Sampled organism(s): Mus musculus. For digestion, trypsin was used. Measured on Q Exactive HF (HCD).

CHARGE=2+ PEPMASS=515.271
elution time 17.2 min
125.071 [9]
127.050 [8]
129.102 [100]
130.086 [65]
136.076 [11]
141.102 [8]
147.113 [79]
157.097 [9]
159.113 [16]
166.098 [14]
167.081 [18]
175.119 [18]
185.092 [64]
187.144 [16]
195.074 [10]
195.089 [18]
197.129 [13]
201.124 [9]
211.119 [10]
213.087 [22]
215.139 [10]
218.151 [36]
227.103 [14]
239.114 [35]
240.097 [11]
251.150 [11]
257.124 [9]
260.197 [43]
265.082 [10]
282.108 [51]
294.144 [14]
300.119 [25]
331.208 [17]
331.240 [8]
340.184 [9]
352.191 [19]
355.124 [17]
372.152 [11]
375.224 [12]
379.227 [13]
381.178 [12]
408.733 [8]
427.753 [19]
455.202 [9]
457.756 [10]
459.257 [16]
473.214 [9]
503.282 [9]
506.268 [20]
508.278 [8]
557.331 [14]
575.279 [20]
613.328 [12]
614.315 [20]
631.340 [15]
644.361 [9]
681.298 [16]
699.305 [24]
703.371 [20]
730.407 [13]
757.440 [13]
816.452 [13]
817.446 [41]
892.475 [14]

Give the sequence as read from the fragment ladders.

Charge 2+ and m/z 515.271 put the neutral mass of the precursor at 1028.527 Da.

y series | from C-terminus | start H2O + H+ (19.018):
y1 147.113: +128.095 = K
y2 218.151: +71.038 = A
y3 331.240: +113.089 = L/I
y5 557.331: +226.091 = a gap that may be E + P (this step gives no order)
y6 644.361: +87.030 = S
y8 892.475: +248.114 = a gap that may be F + T (this step gives no order)
Taking the last y ion from MH+ leaves 137.06 = H

The b series is read from the N-terminus and starts from a proton (1.007):
b2 239.114: +238.107 = a gap that may be H + T (this step gives no order)
b4 473.214: +234.100 = a gap that may be A + Y, or F + S, or H + P (this step gives no order)
b6 699.305: +226.091 = a gap that may be E + P (this step gives no order)
Subtract the last b ion from the whole peptide (MH+, less water): 312.22 = maybe R + R

Joining the ladders at b 239.114 and y 892.475: 101.05 = T
Joining the ladders at b 239.114 and y 644.361: 147.07 = F

Combined: HTFS{226.091}LAK. These steps give only the mass of each gap. L is written for L/I.

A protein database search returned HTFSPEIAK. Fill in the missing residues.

Gap 226.091 -> PE (226.095)
Whole peptide: calculated 1028.529 Da, measured 1028.527.

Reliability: 0.99
Peak labels: 147.113 y1, 218.151 y2, 331.240 y3, 557.331 y5, 644.361 y6, 892.475 y8, 239.114 b2, 473.214 b4, 699.305 b6, 129.102 y1-H2O, 130.086 y1-NH3, 201.124 y2-NH3, 455.202 b4-H2O, 681.298 b6-H2O, 211.119 a2, 506.268 precursor-H2O^2